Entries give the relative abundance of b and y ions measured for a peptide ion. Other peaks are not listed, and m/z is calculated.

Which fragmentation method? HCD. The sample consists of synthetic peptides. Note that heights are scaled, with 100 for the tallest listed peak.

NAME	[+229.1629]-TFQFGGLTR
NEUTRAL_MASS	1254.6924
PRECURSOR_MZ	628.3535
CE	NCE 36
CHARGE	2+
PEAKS
(175.119,100) [y1]
(276.167,8) [y2]
(331.218,46) [b1]
(446.272,3) [y4]
(478.286,24) [b2]
(503.294,17) [y5]
(606.345,99) [b3]
(650.362,21) [y6]
(753.413,19) [b4]
(778.421,18) [y7]
(810.435,13) [b5]
(867.456,61) [b6]
(925.489,38) [y8]
(980.540,26) [b7]
(1081.588,16) [b8]
$$$$

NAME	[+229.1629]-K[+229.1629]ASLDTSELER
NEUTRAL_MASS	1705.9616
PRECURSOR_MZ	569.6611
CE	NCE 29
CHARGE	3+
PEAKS
(175.119,61) [y1]
(294.218,6) [b1++]
(329.736,9) [b2++]
(373.252,15) [b3++]
(417.246,13) [y3]
(429.794,8) [b4++]
(487.308,90) [b5++]
(537.832,11) [b6++]
(581.348,14) [b7++]
(633.320,3) [y5]
(645.869,68) [b8++]
(702.411,44) [b9++]
(734.368,34) [y6]
(766.932,100) [b10++]
(849.395,7) [y7]
(962.479,2) [y8]
(1049.511,3) [y9]
(1120.548,7) [y10]
$$$$

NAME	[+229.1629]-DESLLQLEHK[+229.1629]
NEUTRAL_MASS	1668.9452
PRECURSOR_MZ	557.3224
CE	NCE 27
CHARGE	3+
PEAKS
(257.171,83) [y2++]
(321.692,21) [y3++]
(345.197,3) [b1]
(376.276,54) [y1]
(378.234,31) [y4++]
(442.264,16) [y5++]
(474.240,3) [b2]
(498.806,7) [y6++]
(513.335,100) [y2]
(555.348,1) [y7++]
(561.272,10) [b3]
(598.864,3) [y8++]
(642.377,48) [y3]
(647.846,19) [b9++]
(663.385,2) [y9++]
(674.356,63) [b4]
(755.461,25) [y4]
(787.440,37) [b5]
(883.520,5) [y5]
(915.498,35) [b6]
(1028.583,7) [b7]
(1157.625,13) [b8]
$$$$